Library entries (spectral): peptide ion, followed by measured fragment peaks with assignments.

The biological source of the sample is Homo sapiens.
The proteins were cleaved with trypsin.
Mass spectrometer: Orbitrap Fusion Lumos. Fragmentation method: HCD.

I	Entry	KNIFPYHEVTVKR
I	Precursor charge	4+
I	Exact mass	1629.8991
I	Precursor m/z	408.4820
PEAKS
136.076|68 "imm(Y)"
141.102|11
143.118|7
147.113|13
155.118|15
157.134|9
158.093|9 "y1-NH3+"
160.043|5
165.004|12
166.061|9
169.134|5
171.113|5
173.092|8
173.129|12 "internal-VT-CO"
175.119|100 "y1+"
178.258|35
181.098|6
183.113|18 "internal-VT-H2O"
183.149|5
185.165|44
187.144|8
197.165|8
198.124|5
200.140|65 "internal-NI-CO"
201.124|16 "internal-VT"
204.134|5
208.108|7
209.092|9
211.108|8
213.160|8
216.098|12
217.134|7 "internal-FP-CO"
218.150|5
221.103|5
226.119|30 "b2-NH3+"
228.134|16 "internal-NI"
229.002|5
231.149|8
233.129|28 "internal-PY-CO"
233.165|10
239.114|14 "internal-HE-CO"
243.146|14 "b2+"
245.129|9 "internal-FP"
248.005|15
249.098|11 "internal-HE-H2O"
261.124|7 "internal-PY"
265.961|7
267.109|36 "internal-HE"
271.027|6
273.135|8 "internal-YH-CO"
284.103|7
286.188|9 "y2-NH3+"
288.203|6
301.130|27 "internal-YH"
303.214|33 "y2+"
311.208|7
325.685|7
328.234|6 "a3+"
329.125|5
338.219|16 "b3-H2O+"
339.203|28 "b3-NH3+"
348.166|10 "internal-HEV-H2O"
356.230|36 "b3+"
366.178|7 "internal-HEV"
377.212|8
390.179|5
390.214|5
398.182|14 "internal-PYH"
402.283|23 "y3+"
416.262|5
417.265|6
425.749|8 "y7-H2O++"
430.173|8 "internal-YHE"
434.754|70 "y7++"
458.167|7
458.277|6
486.271|13 "b12+++"
503.297|20 "b4+"
503.331|33 "y4+"
516.285|17 "y8++"
521.277|6 "internal-IFPY"
527.225|10 "internal-PYHE"
531.288|5
532.291|10
564.812|27 "y9++"
600.351|5 "b5+"
602.326|25
602.398|49 "y5+"
603.329|64
631.359|5
638.346|7 "y10++"
638.847|7 "y10++ isotope"
643.840|6
650.362|7
702.397|15
713.429|6 "y6-H2O+"
731.441|77 "y6+"
763.414|5 "b6+"
868.500|27 "y7+"
1031.562|13 "y8+"
How sure: confident, 99%